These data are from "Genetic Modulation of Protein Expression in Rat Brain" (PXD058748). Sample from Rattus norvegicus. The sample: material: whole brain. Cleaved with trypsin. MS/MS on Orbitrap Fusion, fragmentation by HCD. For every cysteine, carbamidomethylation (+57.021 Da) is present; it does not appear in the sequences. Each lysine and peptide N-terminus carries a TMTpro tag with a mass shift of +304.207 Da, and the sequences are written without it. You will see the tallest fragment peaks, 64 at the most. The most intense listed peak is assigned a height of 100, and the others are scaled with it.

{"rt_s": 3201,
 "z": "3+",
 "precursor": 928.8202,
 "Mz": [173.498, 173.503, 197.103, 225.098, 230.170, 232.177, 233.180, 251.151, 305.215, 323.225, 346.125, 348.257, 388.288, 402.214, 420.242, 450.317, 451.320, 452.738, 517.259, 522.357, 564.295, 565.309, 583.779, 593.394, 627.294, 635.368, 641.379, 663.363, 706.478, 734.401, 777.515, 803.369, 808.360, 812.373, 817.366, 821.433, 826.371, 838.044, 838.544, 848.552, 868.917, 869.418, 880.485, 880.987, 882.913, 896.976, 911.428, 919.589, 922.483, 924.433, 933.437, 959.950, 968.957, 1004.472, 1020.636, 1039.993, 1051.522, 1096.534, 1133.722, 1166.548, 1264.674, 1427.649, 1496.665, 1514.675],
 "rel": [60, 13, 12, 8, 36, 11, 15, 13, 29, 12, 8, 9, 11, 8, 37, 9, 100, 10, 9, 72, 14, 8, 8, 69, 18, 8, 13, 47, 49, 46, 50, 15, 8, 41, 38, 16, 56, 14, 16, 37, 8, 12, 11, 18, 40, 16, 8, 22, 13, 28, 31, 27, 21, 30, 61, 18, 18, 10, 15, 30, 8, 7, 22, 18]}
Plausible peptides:
1) DSGVASTEDSSSSHITAAALAAK - 99%
Modifications: only the fixed ones | Formula: C104[13C]14H196N28[15N]4O44 | Error: -1.7 ppm | Explained intensity: 73% | From protein: Gephyrin (Gphn, Q03555) | Protein positions: 234-256 | Order taken from the database: S2-G3
Fragment matches: 451.320 y1, 522.357 y2, 593.394 y3, 706.478 y4, 777.515 y5, 848.552 y6, 919.589 y7, 1020.636 y8, 1133.722 y9, 420.242 b1, 564.295 b3, 663.363 b4, 734.401 b5, 821.433 b6, 922.483 b7, 1051.522 b8, 1166.548 b9, 1427.649 b12, 1514.675 b13, 826.371 b14²⁺, 882.913 b15²⁺, 933.437 b16²⁺, 968.957 b17²⁺, 1004.472 b18²⁺, 1039.993 b19²⁺, 1096.534 b20²⁺, 1496.665 b13-H2O, 817.366 b14-H2O²⁺, 924.433 b16-H2O²⁺, 959.950 b17-H2O²⁺, 635.368 a4, 197.103 SH-CO internal, 225.098 SH internal, 251.151 HI internal, 346.125 TED internal, 305.215 tag ion